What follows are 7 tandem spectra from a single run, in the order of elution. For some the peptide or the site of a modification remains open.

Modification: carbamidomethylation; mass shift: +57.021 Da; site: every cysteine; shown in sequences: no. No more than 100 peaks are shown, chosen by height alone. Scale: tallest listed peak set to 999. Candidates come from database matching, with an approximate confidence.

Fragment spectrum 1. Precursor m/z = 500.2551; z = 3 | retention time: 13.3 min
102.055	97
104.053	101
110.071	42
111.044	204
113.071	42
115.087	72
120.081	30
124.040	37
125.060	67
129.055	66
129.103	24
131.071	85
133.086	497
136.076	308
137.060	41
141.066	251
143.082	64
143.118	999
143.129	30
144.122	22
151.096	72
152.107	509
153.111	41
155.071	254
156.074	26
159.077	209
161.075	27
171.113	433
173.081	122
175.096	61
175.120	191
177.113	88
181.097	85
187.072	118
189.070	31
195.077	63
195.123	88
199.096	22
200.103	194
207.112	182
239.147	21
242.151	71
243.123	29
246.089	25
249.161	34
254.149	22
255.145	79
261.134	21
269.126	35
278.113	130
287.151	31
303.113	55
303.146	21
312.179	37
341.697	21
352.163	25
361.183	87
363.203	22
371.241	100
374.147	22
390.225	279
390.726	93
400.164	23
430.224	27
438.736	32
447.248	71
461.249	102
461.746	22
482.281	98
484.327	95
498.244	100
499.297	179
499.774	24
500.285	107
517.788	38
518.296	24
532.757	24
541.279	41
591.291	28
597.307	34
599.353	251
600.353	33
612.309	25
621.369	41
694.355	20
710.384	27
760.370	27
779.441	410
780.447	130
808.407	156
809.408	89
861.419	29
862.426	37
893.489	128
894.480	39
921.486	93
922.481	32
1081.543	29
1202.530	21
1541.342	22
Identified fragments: 102.06: imm(E) | 110.07: imm(H) | 136.08: imm(Y) | 159.08: a2 | 175.12: y1 | 181.10: y3^2 | 187.07: b2 | 361.18: y3 | 461.25: y7^2 | 498.24: y4 | 517.79: y8^2 | 694.36: y5 | 808.41: y6 | 809.41: y6 M+1 | 921.49: y7 | 922.48: y7 M+1
Possible identities:
#1 GEGGYLLNK[+68.0262]HGER with an M+1 precursor: favoured, 75%
#2 anything else: outside chance, 25%
Neutral mass: 1497.743 Da (M+1 peak)

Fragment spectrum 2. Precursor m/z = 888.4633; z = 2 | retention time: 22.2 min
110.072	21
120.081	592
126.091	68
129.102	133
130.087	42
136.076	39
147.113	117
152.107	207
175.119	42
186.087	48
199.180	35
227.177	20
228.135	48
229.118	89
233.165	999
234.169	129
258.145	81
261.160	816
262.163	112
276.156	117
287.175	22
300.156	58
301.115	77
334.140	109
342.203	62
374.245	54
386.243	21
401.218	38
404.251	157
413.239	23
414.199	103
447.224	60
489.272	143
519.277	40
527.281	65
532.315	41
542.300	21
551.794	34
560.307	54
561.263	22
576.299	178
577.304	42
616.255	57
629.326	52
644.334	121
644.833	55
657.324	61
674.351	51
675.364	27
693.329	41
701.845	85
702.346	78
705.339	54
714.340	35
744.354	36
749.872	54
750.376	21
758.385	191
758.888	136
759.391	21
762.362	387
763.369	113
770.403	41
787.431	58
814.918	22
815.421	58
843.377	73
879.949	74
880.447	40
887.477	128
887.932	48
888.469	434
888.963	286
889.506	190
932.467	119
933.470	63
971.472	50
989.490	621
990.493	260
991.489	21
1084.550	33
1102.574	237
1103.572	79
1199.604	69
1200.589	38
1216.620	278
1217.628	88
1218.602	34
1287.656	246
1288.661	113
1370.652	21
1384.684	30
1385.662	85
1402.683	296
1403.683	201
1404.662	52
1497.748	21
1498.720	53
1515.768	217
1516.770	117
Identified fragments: 120.08: imm(F) | 126.09: imm(K(ac)-NH3) | 129.10: y1-H2O | 130.09: y1-NH3 | 147.11: y1 | 186.09: int(AN) | 199.18: int(LL-CO) | 227.18: int(LL) | 228.14: int(NL) | 229.12: int(LD) | 233.17: a2 | 234.17: a2 M+1 | 258.15: y2-H2O | 261.16: b2 | 262.16: b2 M+1 | 276.16: y2 | 300.16: int(LDA) | 301.12: int(DAN) | 342.20: int(LLD) | 374.25: b3 | 386.24: y3-H2O | 404.25: y3 | 413.24: int(LLDA) | 414.20: int(LDAN) | 489.27: b4 | 519.28: y4 | 532.32: a5 | 542.30: b5-H2O | 551.79: y10^2 | 560.31: b5 | 576.30: y5 | 577.30: y5 M+1 | 629.33: b12^2 | 644.33: y12^2 | 644.83: y12^2 M+1 | 657.32: b6-NH3 | 674.35: b6 | 693.33: y13-NH3^2 | 701.85: y13^2 | 702.35: y13^2 M+1 | 705.34: y6 | 744.35: y7-H2O | 749.87: y14-NH3^2 | 750.38: y14-NH3^2 M+1 | 758.39: y14^2 | 758.89: y14^2 M+1 | 759.39: y14^2 M+2 | 762.36: y7 | 763.37: y7 M+1 | 770.40: b7-NH3 | 787.43: b7 | 879.95: p-NH3^2 | 880.45: p-NH3^2 M+1 | 888.47: p^2 | 888.96: p^2 M+1 | 932.47: y8 | 933.47: y8 M+1 | 971.47: y9-H2O | 989.49: y9 | 990.49: y9 M+1 | 991.49: y9 M+2 | 1102.57: y10 | 1103.57: y10 M+1 | 1216.62: y11 | 1217.63: y11 M+1 | 1287.66: y12 | 1288.66: y12 M+1 | 1384.68: y13-H2O | 1385.66: y13-NH3 | 1402.68: y13 | 1403.68: y13 M+1 | 1497.75: y14-H2O | 1515.77: y14 | 1516.77: y14 M+1
Possible identities:
#1 FLLDANLGK[+42.0106]GEGDKEK: probable, 90%
Elemental formula: C78H126N20O27
Calculated monoisotopic mass: 1774.9101 Da
Precursor mass error: +1.1 ppm
Neutral mass: 1774.912 Da

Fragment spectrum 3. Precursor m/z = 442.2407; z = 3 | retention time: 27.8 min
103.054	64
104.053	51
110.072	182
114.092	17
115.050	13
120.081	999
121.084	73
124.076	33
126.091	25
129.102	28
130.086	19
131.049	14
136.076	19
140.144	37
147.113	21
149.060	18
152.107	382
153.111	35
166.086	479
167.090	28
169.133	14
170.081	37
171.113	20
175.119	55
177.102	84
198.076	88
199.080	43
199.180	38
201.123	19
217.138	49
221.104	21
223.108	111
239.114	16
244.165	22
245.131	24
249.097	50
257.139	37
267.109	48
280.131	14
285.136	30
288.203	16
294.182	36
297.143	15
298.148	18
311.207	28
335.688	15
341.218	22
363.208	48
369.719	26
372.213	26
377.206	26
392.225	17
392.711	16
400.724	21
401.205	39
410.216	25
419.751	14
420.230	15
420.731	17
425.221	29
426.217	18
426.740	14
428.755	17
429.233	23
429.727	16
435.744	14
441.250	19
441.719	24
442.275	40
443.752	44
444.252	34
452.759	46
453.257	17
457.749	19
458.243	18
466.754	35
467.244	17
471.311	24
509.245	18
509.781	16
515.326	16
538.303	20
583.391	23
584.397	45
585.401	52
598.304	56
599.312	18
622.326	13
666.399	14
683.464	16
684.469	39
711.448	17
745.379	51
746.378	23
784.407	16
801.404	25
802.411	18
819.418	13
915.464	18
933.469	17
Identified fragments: 104.05: imm(M) | 110.07: imm(H) | 115.05: int(GG) | 120.08: imm(F) | 121.08: imm(F) M+1 | 166.09: y1 | 167.09: y1 M+1 | 171.11: int(IG) | 217.14: int(MI-CO) | 223.11: y2 | 239.11: a2 | 245.13: int(MI) | 249.10: b2-H2O | 267.11: b2 | 280.13: y3 | 294.18: int(PK[+68.0262]) | 335.69: b5-H2O^2 | 341.22: int(IIGG) | 401.21: b6-H2O^2 | 410.22: b6^2 | 425.22: int(PK[+68.0262]M) | 457.75: b7-H2O^2 | 458.24: b7-NH3^2 | 466.75: b7^2 | 538.30: int(PK[+68.0262]MI) | 801.40: b6-H2O | 802.41: b6-H2O M+1 | 819.42: b6
Possible identities:
#1 EHKPK[+68.0262]MIIGGF: uncertain, 55%
#2 EHK[+68.0262]PKMIIGGF: outside chance, 30%
Positional isomers that this scan does not fully resolve.
Neutral mass: 1323.700 Da

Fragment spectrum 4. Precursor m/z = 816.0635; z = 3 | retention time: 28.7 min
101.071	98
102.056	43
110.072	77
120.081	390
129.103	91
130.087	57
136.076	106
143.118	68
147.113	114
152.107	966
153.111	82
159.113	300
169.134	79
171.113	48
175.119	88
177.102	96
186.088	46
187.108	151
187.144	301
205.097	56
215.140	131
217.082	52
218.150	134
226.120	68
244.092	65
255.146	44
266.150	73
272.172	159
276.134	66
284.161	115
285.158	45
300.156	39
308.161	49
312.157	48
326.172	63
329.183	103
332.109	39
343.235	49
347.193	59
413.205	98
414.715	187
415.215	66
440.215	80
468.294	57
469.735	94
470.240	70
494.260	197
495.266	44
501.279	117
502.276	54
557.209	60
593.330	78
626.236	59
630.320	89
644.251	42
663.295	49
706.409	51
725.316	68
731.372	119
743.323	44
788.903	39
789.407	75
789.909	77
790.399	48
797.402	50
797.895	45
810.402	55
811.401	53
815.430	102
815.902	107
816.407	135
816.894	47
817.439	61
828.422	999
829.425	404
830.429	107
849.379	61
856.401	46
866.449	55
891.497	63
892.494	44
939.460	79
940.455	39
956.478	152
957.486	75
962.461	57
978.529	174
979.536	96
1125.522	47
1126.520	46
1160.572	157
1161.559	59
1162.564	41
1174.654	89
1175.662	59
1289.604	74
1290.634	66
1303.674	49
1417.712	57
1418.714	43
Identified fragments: 101.07: imm(Q) | 102.06: imm(E) | 120.08: imm(F) | 159.11: a2 | 175.12: y1 | 187.11: b2 | 255.15: y2-NH3 | 272.17: y2 | 332.11: int(SED) | 413.21: int(SK[+68.0262]E) | 414.72: y7^2 | 415.22: y7^2 M+1 | 469.74: y8-H2O^2 | 470.24: y8-H2O^2 M+1 | 501.28: y4 | 630.32: y5 | 644.25: b7-H2O | 731.37: y6 | 743.32: b8-H2O | 828.42: y7 | 829.43: y7 M+1 | 830.43: y7 M+2 | 856.40: b9-H2O | 939.46: y8-NH3 | 956.48: y8 | 957.49: y8 M+1 | 1160.57: y10 | 1289.60: y11
Possible identities:
#1 SVSEDGSVLSK[+68.0262]EGFQPTETQPR: probable, 90%
Elemental formula: C104H164N28O40
Calculated monoisotopic mass: 2445.1660 Da
Precursor mass error: +1.1 ppm
Neutral mass: 2445.169 Da
Specificity: one end was not made by the enzyme

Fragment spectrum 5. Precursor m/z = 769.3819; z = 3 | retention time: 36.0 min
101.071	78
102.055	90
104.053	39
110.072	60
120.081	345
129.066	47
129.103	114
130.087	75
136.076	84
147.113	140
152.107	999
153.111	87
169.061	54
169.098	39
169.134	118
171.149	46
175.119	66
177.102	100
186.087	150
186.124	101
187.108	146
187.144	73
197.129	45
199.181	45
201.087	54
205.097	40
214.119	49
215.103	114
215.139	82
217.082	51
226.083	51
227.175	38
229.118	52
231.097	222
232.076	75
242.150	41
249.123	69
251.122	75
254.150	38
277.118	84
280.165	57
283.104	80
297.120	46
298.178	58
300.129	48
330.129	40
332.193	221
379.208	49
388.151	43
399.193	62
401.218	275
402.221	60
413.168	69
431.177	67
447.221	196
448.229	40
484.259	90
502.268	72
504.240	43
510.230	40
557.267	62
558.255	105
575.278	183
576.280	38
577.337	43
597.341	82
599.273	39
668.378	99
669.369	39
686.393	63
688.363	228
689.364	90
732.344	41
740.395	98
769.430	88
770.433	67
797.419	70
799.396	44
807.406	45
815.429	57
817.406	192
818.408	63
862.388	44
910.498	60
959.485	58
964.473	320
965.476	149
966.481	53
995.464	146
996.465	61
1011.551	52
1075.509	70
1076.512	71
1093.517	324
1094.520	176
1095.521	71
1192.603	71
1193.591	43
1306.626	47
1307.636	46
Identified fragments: 101.07: imm(Q) | 102.06: imm(E) | 120.08: imm(F) | 129.10: y1-H2O | 130.09: y1-NH3 | 147.11: y1 | 177.10: a2 | 186.09: int(GQ) | 186.12: int(NV-CO) | 187.14: int(TL-CO) | 197.13: int(TL-H2O) | 201.09: int(AE) | 205.10: b2 | 214.12: int(NV) | 215.14: int(TL) | 229.12: int(VE) | 242.15: int(IQ) | 249.12: int(EF-CO) | 277.12: int(EF) | 280.17: int(K[+68.0262]T-H2O) | 298.18: int(K[+68.0262]T) | 300.13: int(GQN) | 332.19: y3 | 401.22: b3 | 402.22: b3 M+1 | 447.22: y4 | 448.23: y4 M+1 | 484.26: b4-H2O | 502.27: b4 | 557.27: y5-H2O | 558.26: y5-NH3 | 575.28: y5 | 576.28: y5 M+1 | 597.34: b5-H2O | 668.38: b6-H2O | 686.39: b6 | 688.36: y6 | 689.36: y6 M+1 | 797.42: b7-H2O | 799.40: y7-H2O | 815.43: b7 | 817.41: y7 | 818.41: y7 M+1 | 964.47: y8 | 965.48: y8 M+1 | 966.48: y8 M+2 | 1075.51: y9-H2O | 1076.51: y9-H2O M+1 | 1093.52: y9 | 1094.52: y9 M+1 | 1095.52: y9 M+2 | 1306.63: y11 | 1307.64: y11 M+1
Possible identities:
#1 GFK[+68.0262]TLAEGQNVEFEIQDGQK: probable, 90%
Elemental formula: C102H156N26O35
Calculated monoisotopic mass: 2305.1226 Da
Precursor mass error: +0.5 ppm
Neutral mass: 2305.124 Da
Specificity: one end was not made by the enzyme

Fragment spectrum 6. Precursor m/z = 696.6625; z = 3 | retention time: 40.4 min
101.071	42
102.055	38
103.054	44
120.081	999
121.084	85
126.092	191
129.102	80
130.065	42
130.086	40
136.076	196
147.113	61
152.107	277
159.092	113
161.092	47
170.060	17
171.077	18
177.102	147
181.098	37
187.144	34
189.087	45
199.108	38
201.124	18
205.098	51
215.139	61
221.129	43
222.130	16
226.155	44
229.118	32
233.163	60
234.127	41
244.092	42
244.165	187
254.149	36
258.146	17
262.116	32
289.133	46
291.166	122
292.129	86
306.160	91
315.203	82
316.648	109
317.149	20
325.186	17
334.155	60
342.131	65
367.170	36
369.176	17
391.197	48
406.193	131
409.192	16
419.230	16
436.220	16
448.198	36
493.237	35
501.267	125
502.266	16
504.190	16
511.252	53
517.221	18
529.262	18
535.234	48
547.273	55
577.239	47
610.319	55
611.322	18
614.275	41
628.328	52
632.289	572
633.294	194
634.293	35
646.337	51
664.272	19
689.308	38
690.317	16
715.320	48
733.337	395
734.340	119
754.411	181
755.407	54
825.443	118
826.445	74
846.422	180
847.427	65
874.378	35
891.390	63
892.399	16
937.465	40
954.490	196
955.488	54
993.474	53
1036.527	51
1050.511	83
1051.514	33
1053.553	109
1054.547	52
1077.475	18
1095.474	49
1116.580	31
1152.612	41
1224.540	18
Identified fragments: 102.06: imm(E) | 120.08: imm(F) | 121.08: imm(F) M+1 | 126.09: imm(K(ac)-NH3) | 129.10: y1-H2O | 130.09: y1-NH3 | 147.11: y1 | 159.09: imm(W) | 177.10: int(GF-CO) | 181.10: int(TP-H2O) | 187.14: int(IT-CO) | 199.11: int(TP) | 205.10: int(GF) | 215.14: int(IT) | 244.09: int(NE) | 258.15: int(SK[+42.0106]) | 262.12: int(FN) | 291.17: y3 | 306.16: a2 | 316.65: y6^2 | 317.15: y6^2 M+1 | 334.16: b2 | 342.13: int(PED) | 367.17: y7^2 | 406.19: y4 | 419.23: int(GFIT) | 448.20: b3 | 517.22: y5-H2O | 535.23: y5 | 577.24: b4 | 614.28: y6-H2O | 632.29: y6 | 633.29: y6 M+1 | 634.29: y6 M+2 | 664.27: b5 | 715.32: y7-H2O | 733.34: y7 | 734.34: y7 M+1 | 846.42: y8 | 847.43: y8 M+1 | 874.38: b7-NH3 | 891.39: b7 | 892.40: b7 M+1 | 1050.51: y10 | 1051.51: y10 M+1 | 1077.48: b9-H2O | 1224.54: b10-H2O
Possible identities:
#1 WFNESK[+42.0106]GFGFITPEDGSK: probable, 90%
Elemental formula: C97H134N22O30
Calculated monoisotopic mass: 2086.9636 Da
Precursor mass error: +1.0 ppm
Neutral mass: 2086.966 Da

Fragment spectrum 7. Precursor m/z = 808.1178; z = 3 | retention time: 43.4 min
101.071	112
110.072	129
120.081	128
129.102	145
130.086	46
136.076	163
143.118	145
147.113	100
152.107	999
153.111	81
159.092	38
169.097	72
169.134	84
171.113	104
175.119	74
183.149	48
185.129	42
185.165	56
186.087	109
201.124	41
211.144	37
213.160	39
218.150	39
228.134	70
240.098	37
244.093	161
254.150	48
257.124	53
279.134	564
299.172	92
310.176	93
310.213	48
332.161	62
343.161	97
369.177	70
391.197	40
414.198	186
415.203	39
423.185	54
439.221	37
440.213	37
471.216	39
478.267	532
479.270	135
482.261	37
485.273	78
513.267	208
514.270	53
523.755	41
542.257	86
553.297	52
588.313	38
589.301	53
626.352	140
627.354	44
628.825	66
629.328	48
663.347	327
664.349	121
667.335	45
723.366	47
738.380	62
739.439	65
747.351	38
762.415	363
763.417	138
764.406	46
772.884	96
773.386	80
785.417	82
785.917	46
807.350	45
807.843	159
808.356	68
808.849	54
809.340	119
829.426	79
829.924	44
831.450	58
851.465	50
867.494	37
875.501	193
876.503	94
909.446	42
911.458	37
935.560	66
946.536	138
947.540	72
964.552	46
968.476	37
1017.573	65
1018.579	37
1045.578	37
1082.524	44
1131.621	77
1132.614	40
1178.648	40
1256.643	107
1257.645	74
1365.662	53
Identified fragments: 101.07: imm(Q) | 129.10: y1-H2O | 130.09: y1-NH3 | 136.08: imm(Y) | 143.12: a2 | 147.11: y1 | 171.11: b2 | 244.09: int(N[+0.9840]GA) | 257.12: int(NAA) | 299.17: b3 | 310.18: y2 | 332.16: int(PAY) | 343.16: int(VQD) | 369.18: int(K[+68.0262]N[+0.9840]G) | 414.20: b4 | 415.20: b4 M+1 | 440.21: int(K[+68.0262]N[+0.9840]GA) | 478.27: y4 | 479.27: y4 M+1 | 482.26: int(LK[+68.0262]N[+0.9840]G) | 485.27: a5 | 513.27: b5 | 514.27: b5 M+1 | 589.30: y5-NH3 | 626.35: b6 | 627.35: b6 M+1 | 663.35: y6 | 664.35: y6 M+1 | 739.44: b7 | 762.42: y7 | 763.42: y7 M+1 | 875.50: y8 | 876.50: y8 M+1 | 935.56: b8 | 946.54: y9 | 947.54: y9 M+1 | 1017.57: y10 | 1018.58: y10 M+1 | 1131.62: y11 | 1178.65: b11
Possible identities:
#1 AVQDVILK[+68.0262]N[+0.9840]GALNAAIVGQPAYK: probable, 90%
Elemental formula: C110H180N28O33
Calculated monoisotopic mass: 2421.3268 Da
Precursor mass error: +2.0 ppm
Neutral mass: 2421.332 Da

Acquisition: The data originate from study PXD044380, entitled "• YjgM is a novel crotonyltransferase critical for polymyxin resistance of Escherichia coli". The sample originates from Escherichia coli. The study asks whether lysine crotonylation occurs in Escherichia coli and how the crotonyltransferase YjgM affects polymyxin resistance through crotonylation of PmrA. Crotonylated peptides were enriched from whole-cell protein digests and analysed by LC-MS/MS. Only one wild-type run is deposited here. Whole-cell protein digested with trypsin; crotonyl-lysine peptides enriched with anti-crotonyl resin; nanoLC on a 15 cm C18 column with a 40 min gradient; NSI Q Exactive Plus MS/MS. The sample: material: whole-cell protein; genotype: wild type; extract: crotonyl-lysine peptide enrichment. Proteins were subjected to digestion with trypsin. Which fragmentation method? HCD.